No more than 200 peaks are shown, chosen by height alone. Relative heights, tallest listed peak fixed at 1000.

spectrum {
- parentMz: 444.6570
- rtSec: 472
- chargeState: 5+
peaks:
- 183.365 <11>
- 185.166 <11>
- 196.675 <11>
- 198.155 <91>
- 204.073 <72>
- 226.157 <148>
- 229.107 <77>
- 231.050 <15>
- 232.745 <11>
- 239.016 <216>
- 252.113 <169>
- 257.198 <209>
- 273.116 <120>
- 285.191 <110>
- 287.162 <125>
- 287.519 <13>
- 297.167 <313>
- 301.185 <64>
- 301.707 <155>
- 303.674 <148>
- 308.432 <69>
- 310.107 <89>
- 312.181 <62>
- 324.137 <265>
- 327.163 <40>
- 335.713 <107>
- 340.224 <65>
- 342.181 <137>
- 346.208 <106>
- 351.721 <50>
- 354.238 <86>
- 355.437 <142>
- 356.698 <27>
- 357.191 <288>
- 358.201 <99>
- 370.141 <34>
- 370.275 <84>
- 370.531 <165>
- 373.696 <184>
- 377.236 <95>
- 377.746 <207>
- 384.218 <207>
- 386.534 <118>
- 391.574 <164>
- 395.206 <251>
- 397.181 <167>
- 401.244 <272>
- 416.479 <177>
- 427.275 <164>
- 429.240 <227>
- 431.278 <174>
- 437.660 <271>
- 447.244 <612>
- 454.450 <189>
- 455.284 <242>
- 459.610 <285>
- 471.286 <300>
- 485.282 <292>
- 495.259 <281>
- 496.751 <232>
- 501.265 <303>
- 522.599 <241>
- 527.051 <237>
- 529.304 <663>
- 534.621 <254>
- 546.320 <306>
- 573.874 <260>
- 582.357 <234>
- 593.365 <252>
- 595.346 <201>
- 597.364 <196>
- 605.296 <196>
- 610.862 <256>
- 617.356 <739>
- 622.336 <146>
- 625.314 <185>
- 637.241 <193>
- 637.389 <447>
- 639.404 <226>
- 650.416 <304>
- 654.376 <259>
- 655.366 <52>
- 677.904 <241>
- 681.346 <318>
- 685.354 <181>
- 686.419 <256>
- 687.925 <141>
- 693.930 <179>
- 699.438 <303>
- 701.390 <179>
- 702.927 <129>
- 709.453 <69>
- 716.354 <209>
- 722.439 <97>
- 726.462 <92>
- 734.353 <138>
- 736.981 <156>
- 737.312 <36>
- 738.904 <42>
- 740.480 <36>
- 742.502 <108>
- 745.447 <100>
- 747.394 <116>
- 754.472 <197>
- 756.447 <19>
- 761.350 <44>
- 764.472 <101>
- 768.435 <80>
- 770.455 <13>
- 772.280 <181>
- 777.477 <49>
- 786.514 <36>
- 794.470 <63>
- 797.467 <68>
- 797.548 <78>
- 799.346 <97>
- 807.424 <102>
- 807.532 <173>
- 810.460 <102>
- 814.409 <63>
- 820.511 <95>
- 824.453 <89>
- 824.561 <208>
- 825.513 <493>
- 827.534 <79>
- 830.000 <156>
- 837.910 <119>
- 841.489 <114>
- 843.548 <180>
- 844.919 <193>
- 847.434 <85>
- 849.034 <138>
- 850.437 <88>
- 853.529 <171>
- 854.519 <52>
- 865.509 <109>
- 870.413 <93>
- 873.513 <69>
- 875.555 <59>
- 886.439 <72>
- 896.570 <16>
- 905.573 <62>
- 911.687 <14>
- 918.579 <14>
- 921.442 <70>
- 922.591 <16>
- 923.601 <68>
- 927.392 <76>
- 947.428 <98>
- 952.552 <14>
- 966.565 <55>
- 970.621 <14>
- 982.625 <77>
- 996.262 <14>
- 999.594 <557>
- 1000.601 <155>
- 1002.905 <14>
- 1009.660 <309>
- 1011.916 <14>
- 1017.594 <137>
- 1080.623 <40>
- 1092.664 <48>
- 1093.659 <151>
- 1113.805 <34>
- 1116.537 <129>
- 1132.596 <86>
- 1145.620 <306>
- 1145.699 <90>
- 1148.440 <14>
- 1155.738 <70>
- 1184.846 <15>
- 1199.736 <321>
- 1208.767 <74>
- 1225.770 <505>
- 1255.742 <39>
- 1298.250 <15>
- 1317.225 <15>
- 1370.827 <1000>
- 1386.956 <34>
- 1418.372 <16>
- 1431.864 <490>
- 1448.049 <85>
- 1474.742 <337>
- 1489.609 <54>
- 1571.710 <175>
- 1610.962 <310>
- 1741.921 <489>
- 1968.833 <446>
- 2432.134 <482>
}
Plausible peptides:
1. PEPAKSAPAPKKGSKKAVTKAQ (90%)
Modified residues: none | Formula: C98H171N29O29 | Calculated mass: 2218.2798 Da | Precursor error: -14.0 ppm | Matched intensity: 20% | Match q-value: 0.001 | Measured neutral mass: 2218.249 Da | Residues the ladder does not order: P1-A7, P8-A9, G13-K15, K20-Q22
Explained peaks: 301.185 internal-TKA, 327.163 internal-SAPA, 346.208 y3, 358.201 internal-AKSA, 384.218 internal-PAKS, 401.244 internal-KKGS, 429.240 y4-H2O, 447.244 y4, 529.304 y5-NH3, 546.320 y5, 617.356 y6, 637.389 y12++, 681.346 b7, 745.447 y7, 999.594 y10-H2O, 1000.601 y10-H2O iso1, 1017.594 y10, 1145.699 y11, 1255.742 y12-H2O, 1370.827 y13

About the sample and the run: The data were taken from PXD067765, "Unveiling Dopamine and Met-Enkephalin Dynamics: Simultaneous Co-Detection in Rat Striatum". Sample origin: Rattus norvegicus. Fast-scan cyclic voltammetry at carbon microelectrodes was used to co-detect dopamine and met-enkephalin release in rat striatal slices under electrical stimulation of varying parameters. Peptides released from slices were captured on C18 microbeads and analysed by mass spectrometry to validate the enkephalin signals. Released neuropeptides captured on C18 microbeads placed on striatal slices, eluted and analysed by nanoLC-nanoESI-TIMS-MS/MS on a Bruker timsTOF Pro 2. The sample: material: striatal slice releasate; extract: C18 microbead capture. Take into account that no protease digestion was applied to these peptides. Acquired on timsTOF Pro 2.